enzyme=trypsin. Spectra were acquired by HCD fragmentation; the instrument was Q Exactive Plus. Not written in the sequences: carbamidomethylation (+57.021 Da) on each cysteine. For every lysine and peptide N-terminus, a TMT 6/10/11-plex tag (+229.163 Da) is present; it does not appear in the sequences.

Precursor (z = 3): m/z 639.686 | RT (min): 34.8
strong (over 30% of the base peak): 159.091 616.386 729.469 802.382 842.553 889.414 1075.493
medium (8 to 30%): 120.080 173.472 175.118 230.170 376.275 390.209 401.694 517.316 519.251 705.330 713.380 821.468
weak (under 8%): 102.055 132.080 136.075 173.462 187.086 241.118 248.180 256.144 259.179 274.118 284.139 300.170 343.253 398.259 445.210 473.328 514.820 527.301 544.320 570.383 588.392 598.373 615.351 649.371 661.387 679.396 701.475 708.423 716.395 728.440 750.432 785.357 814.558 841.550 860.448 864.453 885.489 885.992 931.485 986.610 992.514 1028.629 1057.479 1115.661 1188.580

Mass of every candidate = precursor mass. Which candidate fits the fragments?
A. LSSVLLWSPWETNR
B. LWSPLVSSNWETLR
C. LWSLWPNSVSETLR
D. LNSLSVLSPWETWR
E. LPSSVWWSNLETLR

(A)

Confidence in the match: 99%
Labelled peaks:
175.118: y1 +R
390.209: y3 +TN
519.251: y4 +E
705.330: y5 +W
802.382: y6 +P
401.694: y6^2
889.414: y7 +S
445.210: y7^2
1075.493: y8 +W
1188.580: y9 +L
343.253: b1 +L
517.316: b3 +SS
616.386: b4 +V
729.469: b5 +L
842.553: b6 +L
1028.629: b7 +W
1115.661: b8 +S
785.357: y6-NH3
1057.479: y8-H2O
598.373: b4-H2O
588.392: a4
701.475: a5
814.558: a6
256.144: int PW-CO
274.118: int WS
284.139: int PW
300.170: int LW
102.055: immonium E
159.091: immonium W
230.170: cleaved tag